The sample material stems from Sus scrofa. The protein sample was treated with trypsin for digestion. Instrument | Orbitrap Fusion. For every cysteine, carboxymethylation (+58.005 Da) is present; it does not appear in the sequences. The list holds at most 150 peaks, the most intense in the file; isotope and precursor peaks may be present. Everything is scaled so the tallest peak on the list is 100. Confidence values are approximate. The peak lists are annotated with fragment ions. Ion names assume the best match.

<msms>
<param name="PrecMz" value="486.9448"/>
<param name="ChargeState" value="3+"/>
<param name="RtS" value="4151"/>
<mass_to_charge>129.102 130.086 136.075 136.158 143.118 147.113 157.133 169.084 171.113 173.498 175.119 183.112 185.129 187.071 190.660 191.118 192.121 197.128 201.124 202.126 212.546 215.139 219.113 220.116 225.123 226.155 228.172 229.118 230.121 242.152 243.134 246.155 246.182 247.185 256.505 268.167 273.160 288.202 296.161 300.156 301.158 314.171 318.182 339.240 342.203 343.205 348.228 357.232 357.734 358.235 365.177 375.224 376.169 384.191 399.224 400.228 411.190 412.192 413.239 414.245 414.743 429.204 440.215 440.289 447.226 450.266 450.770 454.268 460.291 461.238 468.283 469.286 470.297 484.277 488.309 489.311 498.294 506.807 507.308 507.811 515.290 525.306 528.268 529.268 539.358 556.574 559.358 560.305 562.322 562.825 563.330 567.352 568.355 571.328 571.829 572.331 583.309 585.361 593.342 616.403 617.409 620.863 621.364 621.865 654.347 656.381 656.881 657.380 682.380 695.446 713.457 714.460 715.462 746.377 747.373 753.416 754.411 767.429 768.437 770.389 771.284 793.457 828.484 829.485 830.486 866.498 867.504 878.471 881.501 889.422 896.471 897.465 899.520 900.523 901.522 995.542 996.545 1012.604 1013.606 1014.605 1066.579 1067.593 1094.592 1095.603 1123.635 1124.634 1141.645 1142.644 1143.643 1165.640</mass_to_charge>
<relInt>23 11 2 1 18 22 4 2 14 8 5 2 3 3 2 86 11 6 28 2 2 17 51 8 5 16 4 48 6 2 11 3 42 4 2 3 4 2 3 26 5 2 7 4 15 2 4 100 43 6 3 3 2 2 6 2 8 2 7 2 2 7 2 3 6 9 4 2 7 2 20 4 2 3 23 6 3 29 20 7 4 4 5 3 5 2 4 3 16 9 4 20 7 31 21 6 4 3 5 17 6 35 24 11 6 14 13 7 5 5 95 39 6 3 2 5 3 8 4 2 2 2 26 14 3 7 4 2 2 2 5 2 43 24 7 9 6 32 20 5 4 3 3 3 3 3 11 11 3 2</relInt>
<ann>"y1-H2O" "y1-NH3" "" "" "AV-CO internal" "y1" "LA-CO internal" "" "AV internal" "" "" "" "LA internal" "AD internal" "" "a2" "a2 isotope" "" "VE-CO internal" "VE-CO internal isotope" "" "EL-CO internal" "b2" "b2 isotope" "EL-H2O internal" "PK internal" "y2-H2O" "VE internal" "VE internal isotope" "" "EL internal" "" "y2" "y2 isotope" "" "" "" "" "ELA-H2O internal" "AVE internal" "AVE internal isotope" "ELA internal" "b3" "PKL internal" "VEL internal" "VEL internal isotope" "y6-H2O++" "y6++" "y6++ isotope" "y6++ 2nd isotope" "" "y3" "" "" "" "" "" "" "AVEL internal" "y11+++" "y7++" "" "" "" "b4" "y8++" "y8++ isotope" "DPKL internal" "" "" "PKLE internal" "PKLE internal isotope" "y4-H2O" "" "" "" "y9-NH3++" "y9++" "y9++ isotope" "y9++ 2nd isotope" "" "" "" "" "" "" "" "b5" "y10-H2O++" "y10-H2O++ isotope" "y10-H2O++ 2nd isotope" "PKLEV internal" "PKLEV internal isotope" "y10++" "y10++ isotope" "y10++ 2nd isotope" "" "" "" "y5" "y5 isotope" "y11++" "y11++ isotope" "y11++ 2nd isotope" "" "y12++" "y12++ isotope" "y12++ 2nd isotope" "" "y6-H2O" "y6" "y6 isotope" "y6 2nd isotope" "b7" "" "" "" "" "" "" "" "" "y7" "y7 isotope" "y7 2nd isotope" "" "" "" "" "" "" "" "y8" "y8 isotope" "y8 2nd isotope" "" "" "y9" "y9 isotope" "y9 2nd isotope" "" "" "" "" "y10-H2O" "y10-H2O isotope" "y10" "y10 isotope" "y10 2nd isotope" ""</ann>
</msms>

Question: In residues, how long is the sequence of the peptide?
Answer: It contains 13 residues.

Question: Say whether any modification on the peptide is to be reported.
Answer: None.

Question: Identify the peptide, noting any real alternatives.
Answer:
* FAVELADPKLEVK - very high